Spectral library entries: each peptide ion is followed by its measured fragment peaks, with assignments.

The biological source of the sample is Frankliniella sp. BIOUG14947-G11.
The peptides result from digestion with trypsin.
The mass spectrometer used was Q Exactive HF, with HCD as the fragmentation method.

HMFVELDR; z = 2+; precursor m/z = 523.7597
110.07|999 = imm. H,110.07|33,112.14|30,115.09|35,
120.08|177 = imm. F,129.10|172,136.08|116,138.07|75,
140.14|127,142.09|231,149.04|41,156.10|163,
159.09|37,166.09|92,167.06|120,169.05|77,
172.10|51,173.13|59,175.12|374 = y_1,176.22|32,
179.00|36,193.10|63,193.11|517,200.14|101,
211.80|48,211.81|75,214.98|39,223.06|42,
225.06|46,241.11|114 = a_2,269.11|510 = b_2,299.06|164,
301.01|109,301.06|270,301.44|38,303.06|157,
337.76|35,346.97|50,354.08|272,398.16|119 = b_3-H2O,
416.18|79 = b_3,419.03|85,419.99|49,505.29|157,
514.75|110 = prec-H2O^2+,532.27|71 = y_4,548.32|121,553.46|40,
566.26|48,616.10|39,631.34|175 = y_5,633.89|36,
644.28|44 = b_5,647.39|39,676.41|40,695.29|45,
712.32|109,778.33|43,778.41|949 = y_6,808.71|41,
818.49|67,881.40|97,888.56|39,909.45|653 = y_7
Assignment confidence: 99%

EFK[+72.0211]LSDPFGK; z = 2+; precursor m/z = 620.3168
111.37|42,112.71|62,113.49|48,120.08|422 = imm. F,
122.37|50,124.54|49,126.87|51,129.10|108 = y_1-H2O,
136.08|227,156.10|999,158.04|44,159.43|44,
173.13|191,186.13|54 = y_2-H2O,195.83|51,204.13|204 = y_2,
212.61|54,231.11|143,249.12|257 = a_2,259.11|48 = b_2-H2O,
276.13|69,283.14|402,290.74|43,301.00|106,
301.02|87,311.14|171,314.21|86 = internal-K[+72.0211]L,343.14|65,
374.70|45,401.24|47 = internal-K[+72.0211]LS,432.26|126,448.25|909 = y_4,
459.22|711 = b_3-H2O,477.23|171 = b_3,482.26|139 = y_8^2+,504.21|55,
508.82|56,541.26|119,545.34|93,555.79|59 = y_9^2+,
563.28|117 = y_5,650.31|547 = y_6,654.34|77,660.36|144,
725.38|71,763.40|711 = y_7,789.39|53,799.38|300,
816.46|86,903.49|90,930.42|177,963.51|181 = y_8
Assignment confidence: 90%

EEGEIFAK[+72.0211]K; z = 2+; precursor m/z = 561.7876
110.07|191,118.71|135,120.08|375 = imm. F,126.45|102,
128.87|113,129.10|390 = y_1-H2O,136.08|495,140.14|309,
147.11|372 = y_1,147.17|102,156.10|734,170.04|141,
170.69|126,173.13|170,185.13|125,187.07|869,
195.08|186,200.32|128,213.09|137,227.36|116,
233.17|133,241.08|254 = b_2-H2O,242.70|118,254.15|212,
259.09|182 = b_2,265.12|299,293.11|230,300.16|133 = internal-GEI,
301.01|589,318.87|115,347.23|324 = y_2,349.31|115,
353.66|126,418.27|549 = y_3,419.23|158 = internal-FAK[+72.0211],427.15|454 = b_4-H2O,
471.67|120,503.29|219,543.78|151,549.37|160,
565.33|999 = y_4,616.38|347,631.79|128,645.68|176,
645.74|149,670.80|144,678.42|691 = y_5,830.51|364,
864.48|612 = y_7
Assignment confidence: 90%